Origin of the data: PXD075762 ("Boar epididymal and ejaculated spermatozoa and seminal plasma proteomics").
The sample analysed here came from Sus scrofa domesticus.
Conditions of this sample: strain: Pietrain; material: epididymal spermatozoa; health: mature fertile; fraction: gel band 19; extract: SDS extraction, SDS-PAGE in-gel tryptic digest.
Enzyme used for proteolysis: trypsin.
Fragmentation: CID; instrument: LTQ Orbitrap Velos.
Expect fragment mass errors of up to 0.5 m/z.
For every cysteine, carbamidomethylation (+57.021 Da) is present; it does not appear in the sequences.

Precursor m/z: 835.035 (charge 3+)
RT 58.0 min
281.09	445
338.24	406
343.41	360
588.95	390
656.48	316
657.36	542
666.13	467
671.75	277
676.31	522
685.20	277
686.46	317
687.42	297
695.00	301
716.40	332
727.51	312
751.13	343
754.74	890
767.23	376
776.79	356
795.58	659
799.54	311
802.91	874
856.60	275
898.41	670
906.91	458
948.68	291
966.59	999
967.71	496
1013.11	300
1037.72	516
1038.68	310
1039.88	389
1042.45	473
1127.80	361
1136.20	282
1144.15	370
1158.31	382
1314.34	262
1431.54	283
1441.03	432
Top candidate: none found
Precursor neutral mass: 2502.083 Da